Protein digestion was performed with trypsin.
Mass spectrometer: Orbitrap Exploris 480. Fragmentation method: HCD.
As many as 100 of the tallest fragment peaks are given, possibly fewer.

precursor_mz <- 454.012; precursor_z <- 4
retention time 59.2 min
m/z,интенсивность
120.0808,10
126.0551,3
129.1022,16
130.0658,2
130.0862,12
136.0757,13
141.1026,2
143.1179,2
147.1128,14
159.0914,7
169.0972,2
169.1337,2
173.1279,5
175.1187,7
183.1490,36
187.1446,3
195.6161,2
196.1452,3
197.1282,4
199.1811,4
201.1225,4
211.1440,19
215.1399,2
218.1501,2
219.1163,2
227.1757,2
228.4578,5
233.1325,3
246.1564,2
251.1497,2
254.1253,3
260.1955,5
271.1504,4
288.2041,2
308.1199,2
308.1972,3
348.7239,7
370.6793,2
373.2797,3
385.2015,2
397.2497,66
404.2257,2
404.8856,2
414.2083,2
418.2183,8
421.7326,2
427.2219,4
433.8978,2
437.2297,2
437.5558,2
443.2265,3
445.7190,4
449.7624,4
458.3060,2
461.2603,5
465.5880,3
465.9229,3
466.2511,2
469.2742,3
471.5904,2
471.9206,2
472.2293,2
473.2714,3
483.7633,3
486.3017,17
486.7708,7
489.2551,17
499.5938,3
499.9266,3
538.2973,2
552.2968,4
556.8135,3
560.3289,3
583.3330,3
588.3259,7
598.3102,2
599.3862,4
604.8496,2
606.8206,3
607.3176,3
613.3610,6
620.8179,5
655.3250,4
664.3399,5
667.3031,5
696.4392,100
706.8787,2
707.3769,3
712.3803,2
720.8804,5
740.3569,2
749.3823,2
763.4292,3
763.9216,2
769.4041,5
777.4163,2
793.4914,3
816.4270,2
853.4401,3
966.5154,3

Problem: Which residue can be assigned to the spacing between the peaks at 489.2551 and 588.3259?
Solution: The interval measures 99.0708 and matches valine (V), residue mass 99.0684.

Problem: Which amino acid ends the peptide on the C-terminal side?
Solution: Lysine (K)

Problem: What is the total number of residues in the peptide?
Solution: The peptide is 15 residues long.

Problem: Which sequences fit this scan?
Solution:
1. NRFAVLDRMHSLLIK, probability 99%

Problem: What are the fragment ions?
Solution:
- y1, 147.1128
- y2, 260.1955
- y3, 373.2797
- y3^2, 187.1446
- y9^2, 556.8135
- y10^2, 613.3610
- b2, 271.1504
- b3, 418.2183
- b4, 489.2551
- b5, 588.3259
- b7, 816.4270
- b8^2, 486.7708
- b9^2, 552.2968
- b10^2, 620.8179
- b11^2, 664.3399
- b11^3, 443.2265
- b12^2, 720.8804
- b13^2, 777.4163
- y1-18, 129.1022
- y1-17, 130.0862
- y10-17^2, 604.8496
- y13-17^2, 763.4292
- b2-17, 254.1253
- b4-17, 472.2293
- b11-18^2, 655.3250
- a4, 461.2603
- a5, 560.3289
- precursor-17^4, 449.7624
- imm(F), 120.0808
Probable co-eluting peptide: LPPLPTIR, charge 2, m/z 453.79; its peaks: y1 175.1187, b2 211.1440, y2 288.2041, b3 308.1972, y4 486.3017, y5 599.3862, y6 696.4392, y7 793.4914